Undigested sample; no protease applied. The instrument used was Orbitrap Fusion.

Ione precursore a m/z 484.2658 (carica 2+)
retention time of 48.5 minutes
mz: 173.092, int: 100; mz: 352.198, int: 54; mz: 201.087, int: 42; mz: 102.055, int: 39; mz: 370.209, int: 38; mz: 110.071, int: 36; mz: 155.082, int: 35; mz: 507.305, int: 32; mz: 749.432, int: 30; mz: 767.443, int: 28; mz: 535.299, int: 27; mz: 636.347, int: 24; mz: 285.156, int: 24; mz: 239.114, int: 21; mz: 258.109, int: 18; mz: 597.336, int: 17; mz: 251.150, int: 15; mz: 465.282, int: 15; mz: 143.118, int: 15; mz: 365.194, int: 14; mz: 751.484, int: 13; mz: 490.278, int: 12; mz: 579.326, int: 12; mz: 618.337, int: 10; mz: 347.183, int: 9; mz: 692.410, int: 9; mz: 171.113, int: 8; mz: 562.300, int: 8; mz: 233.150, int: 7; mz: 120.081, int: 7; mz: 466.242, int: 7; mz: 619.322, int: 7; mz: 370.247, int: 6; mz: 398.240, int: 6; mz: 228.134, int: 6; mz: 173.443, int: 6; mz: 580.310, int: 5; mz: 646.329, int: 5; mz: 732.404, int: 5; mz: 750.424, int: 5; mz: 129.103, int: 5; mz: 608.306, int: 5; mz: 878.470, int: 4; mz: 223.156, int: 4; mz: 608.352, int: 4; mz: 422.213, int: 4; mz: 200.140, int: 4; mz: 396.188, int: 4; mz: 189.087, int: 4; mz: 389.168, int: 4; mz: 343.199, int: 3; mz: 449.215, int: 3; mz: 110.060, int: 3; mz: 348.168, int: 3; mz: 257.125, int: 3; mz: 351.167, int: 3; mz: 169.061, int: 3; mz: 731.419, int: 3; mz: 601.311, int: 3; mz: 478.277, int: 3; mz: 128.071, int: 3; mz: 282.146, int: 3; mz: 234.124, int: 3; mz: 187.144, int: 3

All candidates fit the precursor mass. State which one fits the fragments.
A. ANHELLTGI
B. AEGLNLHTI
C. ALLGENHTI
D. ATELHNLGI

Answer: B
Ion matches (b and y): 0 for A, 6 for B, 2 for C and 1 for D.

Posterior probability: 98%
Annotation: 102.055 immonium E; 110.071 immonium H; 143.118 internal-GL-CO; 171.113 internal-GL; 173.092 a2; 200.140 internal-LN-CO; 201.087 b2; 223.156 internal-LH-CO; 228.134 internal-LN; 233.150 y2; 239.114 internal-HT; 251.150 internal-LH; 258.109 b3; 285.156 internal-GLN; 352.198 y3-H2O; 365.194 internal-NLH; 370.209 y3; 398.240 internal-GLNL; 465.282 y4-H2O; 466.242 internal-NLHT; 478.277 internal-LNLH; 579.326 y5-H2O; 580.310 b6-H2O; 597.336 y5; 692.410 y6-H2O; 749.432 y7-H2O; 767.443 y7; 878.470 y8-H2O